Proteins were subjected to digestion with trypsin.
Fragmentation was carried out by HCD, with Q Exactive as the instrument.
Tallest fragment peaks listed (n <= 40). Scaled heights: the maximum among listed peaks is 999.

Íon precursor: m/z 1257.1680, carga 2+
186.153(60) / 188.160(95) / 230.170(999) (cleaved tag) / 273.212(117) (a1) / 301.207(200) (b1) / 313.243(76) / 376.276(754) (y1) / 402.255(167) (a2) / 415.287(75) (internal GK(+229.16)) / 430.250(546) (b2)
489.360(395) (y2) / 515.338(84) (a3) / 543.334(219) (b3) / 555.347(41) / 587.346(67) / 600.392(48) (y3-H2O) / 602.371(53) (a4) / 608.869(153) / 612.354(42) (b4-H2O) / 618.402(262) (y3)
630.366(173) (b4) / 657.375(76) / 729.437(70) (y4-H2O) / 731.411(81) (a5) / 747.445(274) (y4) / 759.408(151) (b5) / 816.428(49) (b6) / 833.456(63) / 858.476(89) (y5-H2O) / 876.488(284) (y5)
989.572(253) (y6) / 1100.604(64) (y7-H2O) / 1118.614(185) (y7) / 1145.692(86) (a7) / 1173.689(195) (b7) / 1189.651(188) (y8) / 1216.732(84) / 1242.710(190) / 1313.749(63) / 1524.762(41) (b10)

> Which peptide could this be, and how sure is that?
(+229.16)-AELSEGK(+229.16)C(+47.98)AELEEELK(+229.16) (prob. 90%)